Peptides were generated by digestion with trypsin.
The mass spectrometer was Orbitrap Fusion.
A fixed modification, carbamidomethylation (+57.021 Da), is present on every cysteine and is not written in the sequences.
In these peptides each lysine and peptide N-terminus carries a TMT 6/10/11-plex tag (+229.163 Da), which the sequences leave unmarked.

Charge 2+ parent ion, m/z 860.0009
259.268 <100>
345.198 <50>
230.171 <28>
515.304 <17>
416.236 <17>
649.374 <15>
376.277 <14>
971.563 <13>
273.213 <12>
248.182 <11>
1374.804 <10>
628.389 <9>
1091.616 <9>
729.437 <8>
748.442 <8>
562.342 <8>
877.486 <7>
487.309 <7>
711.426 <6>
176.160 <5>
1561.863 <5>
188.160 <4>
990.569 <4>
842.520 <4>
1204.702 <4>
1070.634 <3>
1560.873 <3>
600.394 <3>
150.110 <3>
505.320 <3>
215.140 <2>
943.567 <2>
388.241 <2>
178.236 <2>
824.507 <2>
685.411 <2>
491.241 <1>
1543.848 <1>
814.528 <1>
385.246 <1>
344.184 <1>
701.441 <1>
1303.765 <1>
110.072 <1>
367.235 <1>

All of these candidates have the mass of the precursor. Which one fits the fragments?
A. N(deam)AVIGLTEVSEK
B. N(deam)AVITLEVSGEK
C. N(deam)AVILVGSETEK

N(deam)AVITLEVSGEK (B). Matched b and y ions per candidate: 11 for A, 19 for B and 10 for C.

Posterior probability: 0.99
Peak labels: 215.140: internal IT; 230.171: whole tag; 344.184: internal TLE; 345.198: b1; 376.277: y1; 385.246: internal AVIT; 388.241: a2; 416.236: b2; 487.309: a3; 505.320: y2; 515.304: b3; 562.342: y3; 600.394: a4; 628.389: b4; 649.374: y4; 701.441: a5; 711.426: b5-H2O; 729.437: b5; 748.442: y5; 814.528: a6; 824.507: b6-H2O; 842.520: b6; 877.486: y6; 943.567: a7; 971.563: b7; 990.569: y7; 1070.634: b8; 1091.616: y8; 1204.702: y9; 1303.765: y10; 1374.804: y11